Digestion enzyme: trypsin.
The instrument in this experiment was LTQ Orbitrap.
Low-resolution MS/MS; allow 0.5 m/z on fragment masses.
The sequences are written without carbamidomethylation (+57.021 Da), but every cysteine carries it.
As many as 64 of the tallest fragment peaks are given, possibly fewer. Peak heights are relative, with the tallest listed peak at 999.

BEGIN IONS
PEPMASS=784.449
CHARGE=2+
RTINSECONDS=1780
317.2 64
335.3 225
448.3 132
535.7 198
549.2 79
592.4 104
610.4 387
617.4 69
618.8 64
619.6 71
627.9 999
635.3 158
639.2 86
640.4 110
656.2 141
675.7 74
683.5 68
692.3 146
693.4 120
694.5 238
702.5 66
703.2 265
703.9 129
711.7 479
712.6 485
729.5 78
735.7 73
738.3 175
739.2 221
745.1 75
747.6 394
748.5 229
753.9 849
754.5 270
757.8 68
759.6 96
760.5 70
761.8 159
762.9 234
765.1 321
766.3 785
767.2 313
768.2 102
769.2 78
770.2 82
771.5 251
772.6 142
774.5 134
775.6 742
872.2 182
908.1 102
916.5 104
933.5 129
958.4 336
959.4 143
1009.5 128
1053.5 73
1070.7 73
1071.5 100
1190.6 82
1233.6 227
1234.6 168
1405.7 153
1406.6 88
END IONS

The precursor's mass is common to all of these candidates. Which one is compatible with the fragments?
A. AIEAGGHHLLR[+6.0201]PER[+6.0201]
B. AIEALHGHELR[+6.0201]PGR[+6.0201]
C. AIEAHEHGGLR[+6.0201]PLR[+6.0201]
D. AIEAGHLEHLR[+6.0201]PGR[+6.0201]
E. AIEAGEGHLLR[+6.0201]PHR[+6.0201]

Chosen: B (AIEALHGHELR[+6.0201]PGR[+6.0201]).

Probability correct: 99%
Ion assignments: 317.2 -> y3-H2O | 335.3 -> y3 | 535.7 -> y9++ | 592.4 -> y5-H2O or y10++ | 610.4 -> y5 | 618.8 -> y11-H2O++ | 627.9 -> y11++ | 635.3 -> b6 | 683.5 -> y12-H2O++ | 692.3 -> b7 | 694.5 -> b13++ | 739.2 -> y6 | 775.6 -> prec-H2O++ | 916.5 -> y8-NH3 | 933.5 -> y8 | 958.4 -> b9 | 959.4 -> b9 iso1 | 1070.7 -> y9 | 1071.5 -> b10 | 1233.6 -> b11 | 1234.6 -> b11 iso1